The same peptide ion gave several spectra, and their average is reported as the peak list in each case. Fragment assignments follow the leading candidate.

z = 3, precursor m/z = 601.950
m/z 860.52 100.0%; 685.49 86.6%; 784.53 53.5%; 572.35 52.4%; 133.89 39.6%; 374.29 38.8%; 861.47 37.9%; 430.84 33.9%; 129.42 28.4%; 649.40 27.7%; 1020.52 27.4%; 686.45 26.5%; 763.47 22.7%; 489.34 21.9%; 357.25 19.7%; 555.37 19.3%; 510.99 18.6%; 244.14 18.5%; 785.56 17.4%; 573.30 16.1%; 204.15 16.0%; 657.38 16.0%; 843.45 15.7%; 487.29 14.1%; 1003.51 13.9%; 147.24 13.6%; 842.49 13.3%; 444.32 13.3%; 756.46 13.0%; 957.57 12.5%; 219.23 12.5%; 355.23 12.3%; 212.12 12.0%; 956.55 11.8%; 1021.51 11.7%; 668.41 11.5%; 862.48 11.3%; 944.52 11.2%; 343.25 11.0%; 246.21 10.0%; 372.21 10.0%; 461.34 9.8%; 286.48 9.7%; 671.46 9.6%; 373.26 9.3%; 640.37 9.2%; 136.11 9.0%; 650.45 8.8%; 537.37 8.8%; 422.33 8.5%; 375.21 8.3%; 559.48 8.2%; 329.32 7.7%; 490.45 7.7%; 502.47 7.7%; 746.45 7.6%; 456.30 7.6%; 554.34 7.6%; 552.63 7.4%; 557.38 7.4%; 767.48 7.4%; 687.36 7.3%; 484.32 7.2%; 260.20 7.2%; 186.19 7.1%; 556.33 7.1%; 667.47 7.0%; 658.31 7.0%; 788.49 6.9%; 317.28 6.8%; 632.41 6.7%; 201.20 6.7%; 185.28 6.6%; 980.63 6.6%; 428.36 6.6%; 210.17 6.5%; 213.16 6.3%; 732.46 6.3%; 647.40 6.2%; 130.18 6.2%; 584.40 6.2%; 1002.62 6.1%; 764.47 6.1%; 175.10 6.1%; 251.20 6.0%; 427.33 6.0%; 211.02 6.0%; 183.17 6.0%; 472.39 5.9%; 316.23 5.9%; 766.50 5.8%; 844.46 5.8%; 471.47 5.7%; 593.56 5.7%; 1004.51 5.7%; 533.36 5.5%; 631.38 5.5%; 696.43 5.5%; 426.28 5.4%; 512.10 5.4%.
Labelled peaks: 147.24 (y1 +K), 204.15 (y2 +G), 317.28 (y3 +L), 374.29 (y4 +G), 489.34 (y5 +N(+0.98)), 649.40 (y6 +C(+57.02)), 763.47 (y7 +N), 860.52 (y8 +P), 430.84 (y8(2+)), 1020.52 (y9 +C(+57.02)), 510.99 (y9(2+)), 244.14 (b2 +KD), 444.32 (b4 +EA), 572.35 (b5 +Q), 685.49 (b6 +I), 343.25 (b6(2+)), 784.53 (b7 +V), 944.52 (b8 +C(+57.02)), 186.19 (y2-H2O), 631.38 (y6-H2O), 746.45 (y7-NH3), 843.45 (y8-NH3), 1003.51 (y9-NH3), 355.23 (b3-H2O), 426.28 (b4-H2O), 554.34 (b5-H2O), 555.37 (b5-NH3), 667.47 (b6-H2O), 668.41 (b6-NH3), 766.50 (b7-H2O), 767.48 (b7-NH3), 756.46 (a7), 375.21 (y4 iso1), 490.45 (y5 iso1), 556.33 (b5-NH3 iso1), 573.30 (b5 iso1), 650.45 (y6 iso1), 686.45 (b6 iso1), 764.47 (y7 iso1), 785.56 (b7 iso1), 844.46 (y8-NH3 iso1), 861.47 (y8 iso1), 1004.51 (y9-NH3 iso1), 1021.51 (y9 iso1)
Peptide matches:
1. KDEAQIVC(+57.02)PNC(+57.02)N(+0.98)GLGK - 0.99
Explained intensity: 63%
Bond coverage: 13 of 15
Residues the ladder does not order: K1-D2, E3-A4

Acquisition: Sampled organism(s): Zea mays. Acquired with HCD fragmentation. MS2 resolution: low (0.5 m/z tolerance).